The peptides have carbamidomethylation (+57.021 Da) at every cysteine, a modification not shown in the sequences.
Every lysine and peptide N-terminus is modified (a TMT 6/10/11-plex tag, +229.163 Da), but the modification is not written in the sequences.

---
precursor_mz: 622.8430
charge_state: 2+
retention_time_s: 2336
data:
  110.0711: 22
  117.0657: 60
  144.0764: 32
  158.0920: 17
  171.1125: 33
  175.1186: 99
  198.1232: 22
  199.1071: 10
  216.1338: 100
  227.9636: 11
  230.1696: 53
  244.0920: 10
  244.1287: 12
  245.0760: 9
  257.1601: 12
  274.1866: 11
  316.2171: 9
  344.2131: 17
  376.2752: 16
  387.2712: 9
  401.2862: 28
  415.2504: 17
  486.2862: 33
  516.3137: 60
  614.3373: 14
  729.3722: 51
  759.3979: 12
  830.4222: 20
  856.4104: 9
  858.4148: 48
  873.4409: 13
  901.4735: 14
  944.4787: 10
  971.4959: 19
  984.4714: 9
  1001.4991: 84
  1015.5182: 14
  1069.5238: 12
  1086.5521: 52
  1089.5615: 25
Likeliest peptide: NAAQDELVR
Probability correct: 99%
Close rivals: n/a
Modifications: only the fixed ones | Elemental formula: C49[13C]4H90N15[15N]O18 | Calculated mass: 1243.6724 Da | Bonds covered: 7 of 8 | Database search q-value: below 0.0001 | Protein's organism: Drosophila melanogaster | Precursor neutral mass: 1243.671 Da | Residues the ladder does not order: Q4-D5
Assigned peaks:
| m/z | ion |
|---|---|
| 158.09 | y1-NH3 |
| 175.12 | y1 |
| 230.17 | intact tag |
| 244.09 | internal QD |
| 245.08 | internal DE |
| 257.16 | y2-NH3 |
| 274.19 | y2 |
| 316.22 | a1 |
| 344.21 | b1 |
| 387.27 | y3 |
| 415.25 | b2 |
| 486.29 | b3 |
| 516.31 | y4 |
| 729.37 | b5 |
| 759.40 | y6 |
| 830.42 | a6 |
| 858.41 | b6 |
| 901.47 | y8 |
| 971.50 | b7 |

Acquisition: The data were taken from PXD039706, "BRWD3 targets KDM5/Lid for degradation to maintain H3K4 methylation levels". Species of origin: Drosophila melanogaster. Sample conditions: material: embryos; time: 18-24 h after egg laying; extract: anti-HA immunoprecipitation; mixed conditions: BRWD3-HA IP and Oregon-R control IP, 3 replicates each. Protease used: trypsin. Mass spectrometer Orbitrap Fusion, fragmentation HCD.